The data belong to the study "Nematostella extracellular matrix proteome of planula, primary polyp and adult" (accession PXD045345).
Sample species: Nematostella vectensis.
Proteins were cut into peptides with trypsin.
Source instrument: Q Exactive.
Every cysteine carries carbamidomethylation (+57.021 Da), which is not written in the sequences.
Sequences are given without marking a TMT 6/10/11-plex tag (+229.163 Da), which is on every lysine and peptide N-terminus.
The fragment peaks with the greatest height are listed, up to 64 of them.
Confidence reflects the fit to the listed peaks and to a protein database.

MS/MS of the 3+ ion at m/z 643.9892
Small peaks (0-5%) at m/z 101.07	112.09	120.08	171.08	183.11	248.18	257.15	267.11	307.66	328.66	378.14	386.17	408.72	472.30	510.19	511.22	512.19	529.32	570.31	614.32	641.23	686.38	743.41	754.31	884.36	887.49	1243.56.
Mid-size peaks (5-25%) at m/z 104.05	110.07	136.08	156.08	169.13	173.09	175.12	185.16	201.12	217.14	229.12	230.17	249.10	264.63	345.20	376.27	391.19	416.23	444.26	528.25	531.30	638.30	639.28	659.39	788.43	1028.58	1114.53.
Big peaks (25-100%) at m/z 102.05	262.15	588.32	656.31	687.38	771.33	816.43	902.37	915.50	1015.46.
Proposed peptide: DVSGVEVLMDQHQ(+0.98)SR [0.99]
Theoretical neutral mass: 1928.9465 Da; Share of listed intensity explained: 87%; Bond coverage: 14 of 14; Protein: Spectrin beta chain (NEMVEDRAFT_v1g165235, A7S1C0); Protein positions: 1922-1936; Taxon: Nematostella vectensis; Residues the ladder does not order: none
Fragment annotation: y1 175.12, y2 262.15, y3 391.19, y4 528.25, y4 2+ 264.63, y5 656.31, y5 2+ 328.66, y6 771.33, y6 2+ 386.17, y7 902.37, y8 1015.46, y9 1114.53, y10 1243.56, b1 345.20, b2 444.26, b3 531.30, b4 588.32, b5 687.38, b6 816.43, b7 915.50, b8 1028.58, y4-NH3 511.22, y5-H2O 638.30, y5-NH3 639.28, y6-NH3 754.31, y7-H2O 884.36, b4-H2O 570.31, a5 659.39, a6 788.43, a7 887.49, internal VE-CO 201.12, internal VE 229.12, internal HQ(+0.98) 267.11, internal DQHQ(+0.98) 510.19, internal MDQH 512.19, immonium Q 101.07, immonium E 102.05, immonium M 104.05, immonium H 110.07, immonium R-NH3 112.09, whole tag 230.17